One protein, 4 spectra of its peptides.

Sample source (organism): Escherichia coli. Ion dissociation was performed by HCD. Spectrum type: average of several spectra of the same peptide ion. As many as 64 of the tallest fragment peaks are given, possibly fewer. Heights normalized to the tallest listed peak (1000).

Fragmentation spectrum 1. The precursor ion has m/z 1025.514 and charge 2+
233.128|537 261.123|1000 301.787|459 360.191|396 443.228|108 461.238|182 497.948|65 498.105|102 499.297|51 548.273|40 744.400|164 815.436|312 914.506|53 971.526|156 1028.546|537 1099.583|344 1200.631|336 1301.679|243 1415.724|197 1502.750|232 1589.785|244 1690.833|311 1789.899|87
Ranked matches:
1. PYVTSSNTTAGGVATGSGLGPR, 0.99
Fragment matches:
m/z 499.297: y5
m/z 744.400: y8
m/z 815.436: y9
m/z 914.506: y10
m/z 971.526: y11
m/z 1028.546: y12
m/z 1099.583: y13
m/z 1200.631: y14
m/z 1301.679: y15
m/z 1415.724: y16
m/z 1502.750: y17
m/z 1589.785: y18
m/z 1690.833: y19
m/z 1789.899: y20
m/z 261.123: b2
m/z 360.191: b3
m/z 461.238: b4
m/z 548.273: b5
m/z 443.228: b4-H2O
m/z 233.128: a2

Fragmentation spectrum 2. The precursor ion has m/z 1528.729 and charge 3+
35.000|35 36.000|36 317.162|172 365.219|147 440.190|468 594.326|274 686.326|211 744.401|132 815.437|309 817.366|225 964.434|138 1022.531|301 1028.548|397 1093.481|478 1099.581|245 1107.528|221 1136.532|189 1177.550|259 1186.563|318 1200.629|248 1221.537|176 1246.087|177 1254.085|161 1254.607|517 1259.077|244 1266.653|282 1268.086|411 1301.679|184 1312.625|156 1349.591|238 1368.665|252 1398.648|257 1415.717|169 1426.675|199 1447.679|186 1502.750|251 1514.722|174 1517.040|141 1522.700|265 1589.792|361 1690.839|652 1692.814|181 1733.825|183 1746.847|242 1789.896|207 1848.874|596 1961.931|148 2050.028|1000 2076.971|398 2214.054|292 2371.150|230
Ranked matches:
1. Q(pyro)RGDFVMFEGAQGTLLDIDHGTYPYVTSSNTTAGGVATGSGLGPR, 0.99
Fragment matches:
m/z 744.401: y8
m/z 815.437: y9
m/z 1028.548: y12
m/z 1099.581: y13
m/z 1200.629: y14
m/z 1301.679: y15
m/z 1415.717: y16
m/z 1502.750: y17
m/z 1589.792: y18
m/z 1690.839: y19
m/z 1789.896: y20
m/z 2050.028: y22
m/z 2371.150: y25
m/z 1254.607: y26^2
m/z 1368.665: y28^2
m/z 440.190: b4
m/z 686.326: b6
m/z 817.366: b7
m/z 964.434: b8
m/z 1093.481: b9
m/z 1221.537: b11
m/z 1349.591: b12
m/z 1733.825: b16
m/z 1848.874: b17
m/z 1961.931: b18
m/z 2076.971: b19
m/z 2214.054: b20
m/z 1107.528: b20^2
m/z 1186.563: b22^2
m/z 1268.086: b23^2
m/z 1447.679: b26^2
m/z 1246.087: y26-NH3^2
m/z 1177.550: b22-H2O^2
m/z 1259.077: b23-H2O^2

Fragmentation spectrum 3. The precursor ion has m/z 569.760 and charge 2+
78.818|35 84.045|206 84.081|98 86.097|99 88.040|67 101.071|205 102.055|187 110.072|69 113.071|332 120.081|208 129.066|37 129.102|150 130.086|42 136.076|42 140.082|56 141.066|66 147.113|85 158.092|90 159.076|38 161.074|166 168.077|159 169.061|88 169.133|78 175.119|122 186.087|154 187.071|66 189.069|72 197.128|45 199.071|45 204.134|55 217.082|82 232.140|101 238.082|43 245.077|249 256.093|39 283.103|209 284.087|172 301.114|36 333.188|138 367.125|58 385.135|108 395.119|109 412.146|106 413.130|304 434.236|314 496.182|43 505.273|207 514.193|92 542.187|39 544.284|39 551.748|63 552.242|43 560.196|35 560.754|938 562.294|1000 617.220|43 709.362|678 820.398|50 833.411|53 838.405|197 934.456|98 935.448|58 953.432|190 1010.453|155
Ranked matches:
1. QGN(deam)EFGATTGR, 0.99
Fragment matches:
m/z 175.119: y1
m/z 232.140: y2
m/z 333.188: y3
m/z 434.236: y4
m/z 505.273: y5
m/z 562.294: y6
m/z 709.362: y7
m/z 838.405: y8
m/z 953.432: y9
m/z 1010.453: y10
m/z 186.087: b2
m/z 301.114: b3
m/z 544.284: y6-H2O
m/z 820.398: y8-H2O
m/z 168.077: b2-H2O
m/z 169.061: b2-NH3
m/z 283.103: b3-H2O
m/z 284.087: b3-NH3
m/z 412.146: b4-H2O
m/z 413.130: b4-NH3
m/z 560.196: b5-NH3
m/z 617.220: b6-NH3
m/z 101.071: a1
m/z 158.092: a2
m/z 560.754: parent-H2O^2
m/z 129.066: int GA
m/z 141.066: int TG-H2O
m/z 159.076: int TG
m/z 217.082: int N(deam)E-CO
m/z 245.077: int N(deam)E
m/z 84.045: immonium E-H2O
m/z 102.055: immonium E
m/z 120.081: immonium F

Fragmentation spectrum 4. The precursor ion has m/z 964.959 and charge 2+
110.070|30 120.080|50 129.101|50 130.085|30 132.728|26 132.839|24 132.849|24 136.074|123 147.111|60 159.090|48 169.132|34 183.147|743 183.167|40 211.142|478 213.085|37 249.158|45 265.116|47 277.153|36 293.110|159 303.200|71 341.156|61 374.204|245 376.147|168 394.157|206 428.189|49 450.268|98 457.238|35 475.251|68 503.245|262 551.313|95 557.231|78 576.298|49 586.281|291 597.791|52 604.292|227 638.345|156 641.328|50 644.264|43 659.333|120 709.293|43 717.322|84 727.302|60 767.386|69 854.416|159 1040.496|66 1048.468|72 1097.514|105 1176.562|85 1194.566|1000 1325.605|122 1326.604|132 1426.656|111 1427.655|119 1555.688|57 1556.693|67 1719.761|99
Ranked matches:
1. PIYETMPGWSESTFGVK, 0.99
Fragment matches:
m/z 147.111: y1
m/z 303.200: y3
m/z 450.268: y4
m/z 551.313: y5
m/z 638.345: y6
m/z 767.386: y7
m/z 854.416: y8
m/z 1040.496: y9
m/z 1097.514: y10
m/z 1194.566: y11
m/z 597.791: y11^2
m/z 1325.605: y12
m/z 1426.656: y13
m/z 1555.688: y14
m/z 211.142: b2
m/z 374.204: b3
m/z 503.245: b4
m/z 604.292: b5
m/z 129.101: y1-H2O
m/z 130.085: y1-NH3
m/z 1176.562: y11-H2O
m/z 586.281: b5-H2O
m/z 717.322: b6-H2O
m/z 183.147: a2
m/z 475.251: a4
m/z 576.298: a5
m/z 249.158: int IY-CO
m/z 265.116: int YE-CO
m/z 277.153: int IY
m/z 293.110: int YE
m/z 341.156: int PGW
m/z 376.147: int YET-H2O
m/z 394.157: int YET
m/z 428.189: int PGWS
m/z 557.231: int PGWSE
m/z 644.264: int PGWSES
m/z 120.080: immonium F
m/z 136.074: immonium Y
m/z 159.090: immonium W
m/z 1326.604: y12 M+1
m/z 1427.655: y13 M+1
m/z 1556.693: y14 M+1

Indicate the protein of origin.
Adenylosuccinate synthetase (purA, P0A7D4).

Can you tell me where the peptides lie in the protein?
QRGDFVMFEGAQGTLLDIDHGTYPYVTSSNTTAGGVATGSGLGPR (214-258), PYVTSSNTTAGGVATGSGLGPR (237-258), QGNEFGATTGR (294-304), PIYETMPGWSESTFGVK (371-387).

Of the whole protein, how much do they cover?
Of 432 residues, they cover 73 (17%).